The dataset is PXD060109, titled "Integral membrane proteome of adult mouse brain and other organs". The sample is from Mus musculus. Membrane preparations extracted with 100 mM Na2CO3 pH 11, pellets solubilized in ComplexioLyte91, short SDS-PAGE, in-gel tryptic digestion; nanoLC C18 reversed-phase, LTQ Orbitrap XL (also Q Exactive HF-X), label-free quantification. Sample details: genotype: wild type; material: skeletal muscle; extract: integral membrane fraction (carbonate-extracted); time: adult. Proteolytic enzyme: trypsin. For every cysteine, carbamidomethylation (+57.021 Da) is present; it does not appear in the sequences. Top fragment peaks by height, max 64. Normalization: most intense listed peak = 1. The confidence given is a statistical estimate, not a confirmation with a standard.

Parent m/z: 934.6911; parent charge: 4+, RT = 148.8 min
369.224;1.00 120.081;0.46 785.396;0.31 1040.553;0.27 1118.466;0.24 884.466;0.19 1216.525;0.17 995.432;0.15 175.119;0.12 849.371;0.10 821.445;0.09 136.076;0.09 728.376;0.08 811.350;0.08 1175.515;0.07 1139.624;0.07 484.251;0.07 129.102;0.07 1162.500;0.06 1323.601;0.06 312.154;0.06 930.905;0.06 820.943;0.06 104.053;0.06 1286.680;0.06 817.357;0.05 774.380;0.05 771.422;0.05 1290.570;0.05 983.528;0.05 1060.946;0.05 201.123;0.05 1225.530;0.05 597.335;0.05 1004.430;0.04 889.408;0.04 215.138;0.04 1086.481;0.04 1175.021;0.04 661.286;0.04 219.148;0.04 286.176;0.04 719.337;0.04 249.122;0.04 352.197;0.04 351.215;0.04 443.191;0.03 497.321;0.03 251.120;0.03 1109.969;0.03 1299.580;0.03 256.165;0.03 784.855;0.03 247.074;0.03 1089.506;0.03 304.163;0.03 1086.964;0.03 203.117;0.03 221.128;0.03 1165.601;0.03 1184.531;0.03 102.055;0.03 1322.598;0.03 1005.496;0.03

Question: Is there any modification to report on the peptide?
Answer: Yes. What should be reported: oxidation on M4.

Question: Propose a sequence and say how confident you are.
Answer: REEM(+15.99)VLDDSAKFMEYEMDLTFVGVVGMLDPPR (prob. 0.99)

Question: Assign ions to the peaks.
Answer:
  175.119 y1
  369.224 y3
  484.251 y4
  597.335 y5
  728.376 y6
  785.396 y7
  884.466 y8
  983.528 y9
  1040.553 y10
  1139.624 y11
  1286.680 y12
  774.380 b6
  889.408 b7
  1004.430 b8
  1162.500 b10
  719.337 b12^2+
  784.855 b13^2+
  849.371 b14^2+
  930.905 b15^2+
  995.432 b16^2+
  1060.946 b17^2+
  1118.466 b18^2+
  1225.530 b20^2+
  817.357 b20^3+
  351.215 y3-H2O
  352.197 y3-NH3
  1216.525 b20-H2O^2+
  215.138 int(LT)
  221.128 int(TF-CO)
  247.074 int(MD)
  249.122 int(TF)
  256.165 int(VGV)
  304.163 int(FVG)
  102.055 imm(E)
  104.053 imm(M)
  120.081 imm(F)
  136.076 imm(Y)

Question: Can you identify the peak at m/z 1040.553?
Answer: m/z 1040.553, ion y10, the last 10 residues (GVVGMLDPPR), charge 1+.

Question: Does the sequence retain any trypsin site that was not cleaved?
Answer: 2 (after R1 and K11).

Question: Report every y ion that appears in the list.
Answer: y1, y3, y4, y5, y6, y7, y8, y9, y10, y11 and y12.